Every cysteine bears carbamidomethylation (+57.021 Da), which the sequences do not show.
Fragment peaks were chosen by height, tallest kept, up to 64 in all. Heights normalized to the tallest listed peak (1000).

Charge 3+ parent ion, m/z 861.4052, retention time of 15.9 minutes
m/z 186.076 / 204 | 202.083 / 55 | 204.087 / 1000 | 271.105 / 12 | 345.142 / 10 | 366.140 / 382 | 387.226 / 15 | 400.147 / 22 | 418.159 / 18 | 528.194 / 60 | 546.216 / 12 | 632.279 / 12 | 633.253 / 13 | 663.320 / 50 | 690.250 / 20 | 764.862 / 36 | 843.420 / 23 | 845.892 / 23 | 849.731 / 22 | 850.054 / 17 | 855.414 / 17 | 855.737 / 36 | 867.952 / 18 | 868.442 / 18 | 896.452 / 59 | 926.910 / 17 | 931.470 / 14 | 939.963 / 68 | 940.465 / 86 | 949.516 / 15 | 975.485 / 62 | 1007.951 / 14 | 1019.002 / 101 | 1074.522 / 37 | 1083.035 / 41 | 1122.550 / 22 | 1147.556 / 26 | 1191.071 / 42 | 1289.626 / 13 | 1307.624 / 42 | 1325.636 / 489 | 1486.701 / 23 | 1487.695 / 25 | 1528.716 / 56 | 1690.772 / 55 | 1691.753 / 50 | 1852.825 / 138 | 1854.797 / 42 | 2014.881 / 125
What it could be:
* NSSEQSASGPATGGHHQPLHQSPLSA: 90%
PTMs: none
Precursor error: +1.2 ppm
Matched intensity: 19%
Protein's organism: Mus musculus
Order taken from the database: N1-S2, G9-Q17, P18-S22, P23-A26
Peak labels: y21++ (1019.002) | y19++ 13C (940.465) | y19++ (939.963) | y20++ (975.485) | y18++ (896.452) | b2+ (202.083) | y24++ (1191.071) | y22++ (1083.035) | y22-NH3++ (1074.522) | parent-NH3+++ (855.737) | y23++ (1147.556) | b4-H2O+ (400.147) | b4+ (418.159) | y9+ (949.516) | y4+ (387.226) | b6+ (633.253) | b5+ (546.216) | b3-H2O+ (271.105)

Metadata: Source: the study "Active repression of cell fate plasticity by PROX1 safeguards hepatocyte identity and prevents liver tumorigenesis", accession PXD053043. Sampled organism(s): Mus musculus. Sample details: strain: C57BL/6N; extract: nuclear lysate immunoprecipitation. Proteins were proteolysed with trypsin. The peptide ions were fragmented by HCD; the mass spectrometer was Orbitrap Exploris 480.